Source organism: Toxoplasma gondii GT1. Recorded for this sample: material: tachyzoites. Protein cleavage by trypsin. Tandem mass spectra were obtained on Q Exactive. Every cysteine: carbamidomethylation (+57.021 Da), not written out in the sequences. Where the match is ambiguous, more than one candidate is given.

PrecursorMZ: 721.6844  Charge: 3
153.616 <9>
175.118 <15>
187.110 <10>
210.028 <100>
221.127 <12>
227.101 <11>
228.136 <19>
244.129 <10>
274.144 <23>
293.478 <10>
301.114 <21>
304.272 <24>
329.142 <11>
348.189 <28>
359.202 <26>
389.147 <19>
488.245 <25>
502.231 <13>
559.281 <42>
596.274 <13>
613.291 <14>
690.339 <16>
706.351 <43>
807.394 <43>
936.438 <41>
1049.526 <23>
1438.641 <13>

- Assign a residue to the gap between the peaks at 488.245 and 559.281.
  The match is alanine (A): gap 71.036, residue mass 71.037.

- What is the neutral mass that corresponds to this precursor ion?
  From (m/z − 1.00728) × 3 we get 2162.031 Da.

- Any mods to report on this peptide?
  No.

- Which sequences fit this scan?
  GDQVNVICDILETFAESPR
Estimated probability: 99%

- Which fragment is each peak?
  175.118: y1; 301.114: b3; 359.202: y3; 389.147: internal ICD; 488.245: y4; 502.231: internal ICDI; 559.281: y5; 613.291: b6; 706.351: y6; 807.394: y7; 936.438: y8; 1049.526: y9